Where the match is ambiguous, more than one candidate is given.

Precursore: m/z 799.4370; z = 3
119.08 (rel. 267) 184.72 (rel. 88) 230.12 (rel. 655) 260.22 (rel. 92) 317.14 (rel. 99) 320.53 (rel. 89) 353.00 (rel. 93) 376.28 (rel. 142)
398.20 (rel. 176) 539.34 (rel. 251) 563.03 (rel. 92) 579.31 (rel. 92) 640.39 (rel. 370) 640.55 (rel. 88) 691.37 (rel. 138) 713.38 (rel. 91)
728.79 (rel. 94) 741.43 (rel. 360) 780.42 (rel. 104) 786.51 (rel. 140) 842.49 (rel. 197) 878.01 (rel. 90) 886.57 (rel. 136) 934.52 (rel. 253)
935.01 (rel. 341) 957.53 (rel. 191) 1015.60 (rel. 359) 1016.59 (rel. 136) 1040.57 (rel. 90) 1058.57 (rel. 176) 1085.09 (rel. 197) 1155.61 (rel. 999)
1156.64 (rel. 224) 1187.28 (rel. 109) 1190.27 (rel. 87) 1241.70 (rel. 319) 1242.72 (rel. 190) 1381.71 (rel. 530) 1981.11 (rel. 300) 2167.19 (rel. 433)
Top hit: TQSVLK(tmt)EPEPTDTTTYK(tmt) (confidence 99%)
Elemental formula: C100[13C]8H176N22[15N]2O36
Precursor error: +0.1 ppm
Share of listed intensity explained: 67%
Bond coverage: 13 of 16
Protein: NADH dehydrogenase [ubiquinone] flavoprotein 3, mitochondrial (Ndufv3, Q8BK30)
Position in protein: 52-68
Observed mass: 2395.289 Da
Ion assignments: 376.28 y1; 539.34 y2; 640.39 y3; 741.43 y4; 842.49 y5; 1058.57 y7; 1155.61 y8; 1381.71 y10; 691.37 y10(2+); 934.52 y12(2+); 1981.11 y13; 1040.57 y14(2+); 2167.19 y15; 230.12 b2; 317.14 b3; 886.57 b6; 1015.60 b7; 1241.70 b9; 398.20 b4-H2O

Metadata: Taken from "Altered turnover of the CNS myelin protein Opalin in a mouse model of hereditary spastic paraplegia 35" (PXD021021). Derived from Mus musculus. Conditions of this sample: material: brain myelin; mixed conditions: wild type and FA2H knockout at 6, 13 and 17 months. Protease for the digest: trypsin. MS/MS acquired on LTQ Orbitrap Velos. Fragment m/z values are singly charged equivalents where a charge could be assigned, and as recorded otherwise.